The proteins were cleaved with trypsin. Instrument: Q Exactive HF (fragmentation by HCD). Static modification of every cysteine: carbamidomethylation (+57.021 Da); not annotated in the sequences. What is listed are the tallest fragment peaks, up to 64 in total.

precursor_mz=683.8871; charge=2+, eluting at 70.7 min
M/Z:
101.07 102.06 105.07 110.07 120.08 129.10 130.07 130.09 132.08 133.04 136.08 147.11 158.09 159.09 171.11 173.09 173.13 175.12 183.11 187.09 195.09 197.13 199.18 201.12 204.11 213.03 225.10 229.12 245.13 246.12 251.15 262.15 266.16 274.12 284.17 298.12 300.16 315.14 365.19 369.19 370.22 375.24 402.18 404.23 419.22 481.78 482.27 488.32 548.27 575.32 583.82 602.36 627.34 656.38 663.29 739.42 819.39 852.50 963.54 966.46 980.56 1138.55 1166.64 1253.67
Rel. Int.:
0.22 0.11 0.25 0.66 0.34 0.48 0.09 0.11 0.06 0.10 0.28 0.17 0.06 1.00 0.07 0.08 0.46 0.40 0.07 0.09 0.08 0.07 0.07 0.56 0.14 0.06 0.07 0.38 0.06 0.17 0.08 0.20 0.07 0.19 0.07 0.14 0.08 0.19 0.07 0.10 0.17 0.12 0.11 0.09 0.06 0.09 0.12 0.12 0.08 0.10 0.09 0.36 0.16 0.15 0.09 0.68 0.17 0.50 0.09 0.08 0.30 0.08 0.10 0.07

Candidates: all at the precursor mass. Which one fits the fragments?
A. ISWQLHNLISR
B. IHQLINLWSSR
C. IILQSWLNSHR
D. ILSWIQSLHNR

A, ISWQLHNLISR.

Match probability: 0.99
Fragment ions:
159.09  Imm-W
739.42  y6
110.07  Imm-H
201.12  b2
852.50  y7
173.13  a2
175.12  y1
602.36  y5
980.56  y8
101.07  Imm-Q
262.15  y2
315.14  int. WQ
274.12  int. SW
370.22  y6 2+
246.12  int. SW-CO
627.34  y10 2+
482.27  y8-NH3 2+
375.24  y3
488.32  y4
402.18  int. SWQ
369.19  b3-H2O
1166.64  y9
575.32  y9-NH3 2+
583.82  y9 2+
481.78  y8-H2O 2+
963.54  y8-NH3
251.15  int. LH
365.19  int. LHN
1253.67  y10
183.11  b2-H2O
245.13  y2-NH3
158.09  y1-NH3